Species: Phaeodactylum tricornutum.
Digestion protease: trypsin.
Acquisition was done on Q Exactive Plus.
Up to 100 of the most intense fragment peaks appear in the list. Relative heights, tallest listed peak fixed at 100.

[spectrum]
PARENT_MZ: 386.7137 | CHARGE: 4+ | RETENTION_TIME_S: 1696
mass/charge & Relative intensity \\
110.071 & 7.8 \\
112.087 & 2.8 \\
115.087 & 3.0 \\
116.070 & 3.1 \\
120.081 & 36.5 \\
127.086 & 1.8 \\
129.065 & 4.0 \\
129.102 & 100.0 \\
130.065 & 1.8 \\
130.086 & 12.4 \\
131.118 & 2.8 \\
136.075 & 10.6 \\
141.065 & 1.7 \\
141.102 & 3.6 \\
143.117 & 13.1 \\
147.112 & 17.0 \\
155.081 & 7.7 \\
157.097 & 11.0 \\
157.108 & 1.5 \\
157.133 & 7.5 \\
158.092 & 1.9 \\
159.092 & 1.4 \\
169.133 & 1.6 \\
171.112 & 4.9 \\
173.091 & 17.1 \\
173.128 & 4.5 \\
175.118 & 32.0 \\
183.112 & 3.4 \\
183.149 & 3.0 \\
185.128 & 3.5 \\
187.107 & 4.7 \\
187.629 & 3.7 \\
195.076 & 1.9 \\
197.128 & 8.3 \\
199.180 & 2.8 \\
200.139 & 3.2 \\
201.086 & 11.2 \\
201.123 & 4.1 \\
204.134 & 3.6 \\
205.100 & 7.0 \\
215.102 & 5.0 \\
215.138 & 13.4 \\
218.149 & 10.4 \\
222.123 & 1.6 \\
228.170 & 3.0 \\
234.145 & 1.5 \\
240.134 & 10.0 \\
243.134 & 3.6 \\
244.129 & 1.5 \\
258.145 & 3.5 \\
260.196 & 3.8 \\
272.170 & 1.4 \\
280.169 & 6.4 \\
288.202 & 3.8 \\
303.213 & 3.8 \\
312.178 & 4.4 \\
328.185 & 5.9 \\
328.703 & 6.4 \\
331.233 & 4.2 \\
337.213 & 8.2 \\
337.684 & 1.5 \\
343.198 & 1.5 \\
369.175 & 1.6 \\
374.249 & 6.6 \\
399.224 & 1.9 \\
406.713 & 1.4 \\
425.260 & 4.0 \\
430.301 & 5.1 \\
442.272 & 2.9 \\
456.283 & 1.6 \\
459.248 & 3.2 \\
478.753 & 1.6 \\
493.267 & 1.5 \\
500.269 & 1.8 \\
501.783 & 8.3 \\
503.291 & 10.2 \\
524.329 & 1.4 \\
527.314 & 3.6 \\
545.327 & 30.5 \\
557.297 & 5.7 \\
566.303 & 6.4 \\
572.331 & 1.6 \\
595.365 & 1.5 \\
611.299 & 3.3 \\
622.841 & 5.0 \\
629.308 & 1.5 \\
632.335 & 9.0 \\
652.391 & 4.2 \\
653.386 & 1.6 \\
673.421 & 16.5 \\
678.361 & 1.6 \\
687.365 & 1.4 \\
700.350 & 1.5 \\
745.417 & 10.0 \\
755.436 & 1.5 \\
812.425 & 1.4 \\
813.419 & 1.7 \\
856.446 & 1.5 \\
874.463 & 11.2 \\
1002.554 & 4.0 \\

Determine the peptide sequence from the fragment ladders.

The uncharged mass of the precursor at m/z 386.7137 (4+) is 1542.826 Da.

Stepping through the y ions from the C-terminus, beginning from water plus a proton (19.018):
y1 175.118: +156.100 = R
y2 303.213: +128.095 = K
y3 374.249: +71.036 = A
y4 503.291: +129.042 = E
y5 632.335: +129.044 = E
y6 745.417: +113.082 = L/I
y7 874.463: +129.046 = E
y8 1002.554: +128.091 = K
What remains between the final y ion and the whole peptide (MH+)? 541.28 = residues left unassigned

Result: [541.28 Da]KELEEAKR, incomplete where a mass is shown. Leu and Ile weigh the same, so both are written L.

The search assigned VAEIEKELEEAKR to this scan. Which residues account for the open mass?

- VAEIE: calculated 541.275, observed 541.28
Its calculated mass is 1542.825 Da, and the precursor gives 1542.826.

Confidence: 0.99
Interpreted peaks: R-NH3 immonium (112.087), a2 (143.117), y1-H2O (157.108), y1-NH3 (158.092), b2 (171.112), y1 (175.118), y3++ (187.629), y2 (303.213), y3 (374.249), y8-NH3++ (493.267), internal EIEK (500.269), y8++ (501.783), y4 (503.291), y9-H2O++ (557.297), y9++ (566.303), y10++ (622.841), y5 (632.335), y11-H2O++ (678.361), y11++ (687.365), y6 (745.417), y7-H2O (856.446), y7 (874.463), y8 (1002.554)